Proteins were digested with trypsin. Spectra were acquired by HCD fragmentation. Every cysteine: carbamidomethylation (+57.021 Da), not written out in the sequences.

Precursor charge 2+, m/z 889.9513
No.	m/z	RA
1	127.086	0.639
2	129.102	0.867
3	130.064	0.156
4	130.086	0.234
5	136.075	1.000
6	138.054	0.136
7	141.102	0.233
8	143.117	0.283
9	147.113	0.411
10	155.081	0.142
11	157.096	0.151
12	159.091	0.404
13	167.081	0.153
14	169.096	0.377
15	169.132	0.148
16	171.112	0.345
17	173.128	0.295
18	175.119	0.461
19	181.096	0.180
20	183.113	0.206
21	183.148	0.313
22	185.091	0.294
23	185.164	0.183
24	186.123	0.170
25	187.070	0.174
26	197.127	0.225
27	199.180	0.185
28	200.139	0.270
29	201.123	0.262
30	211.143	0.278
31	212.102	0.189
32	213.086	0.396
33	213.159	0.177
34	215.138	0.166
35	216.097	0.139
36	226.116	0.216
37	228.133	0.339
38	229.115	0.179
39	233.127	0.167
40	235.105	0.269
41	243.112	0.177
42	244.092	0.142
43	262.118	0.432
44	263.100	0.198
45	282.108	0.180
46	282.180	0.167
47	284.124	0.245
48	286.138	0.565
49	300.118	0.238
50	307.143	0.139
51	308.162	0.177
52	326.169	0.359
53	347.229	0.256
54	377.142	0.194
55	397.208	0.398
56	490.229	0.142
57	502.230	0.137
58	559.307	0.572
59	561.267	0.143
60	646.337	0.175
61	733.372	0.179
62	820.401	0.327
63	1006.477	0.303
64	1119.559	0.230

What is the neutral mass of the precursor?
In daltons, 1777.888, from (m/z − 1.00728) × 2.

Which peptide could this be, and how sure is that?
AVDFNIIWSSSPDSLK
Chance of being right: 85%
Other possibilities: VADFNIIWSSSPDSLK (prob. 5%)
Another sequence also explains some of the peaks.

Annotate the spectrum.
- y1-H2O+, 129.102
- y1-NH3+, 130.086
- a2+, 143.117
- y1+, 147.113
- imm(W), 159.091
- b2+, 171.112
- internal SPD-H2O, 282.108
- b3+, 286.138
- internal SPD, 300.118
- y3+, 347.229
- internal DFN, 377.142
- internal DFNI, 490.229
- y5+, 559.307
- y6+, 646.337
- y7+, 733.372
- y8+, 820.401
- y9+, 1006.477
- y10+, 1119.559

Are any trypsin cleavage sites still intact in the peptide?
None were missed.

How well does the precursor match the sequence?
By calculation the m/z is 889.9516, which means an error of -0.3 ppm.

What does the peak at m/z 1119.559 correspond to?
What appears at m/z 1119.559 is y10+, namely the last 10 residues (IWSSSPDSLK), charge 1+.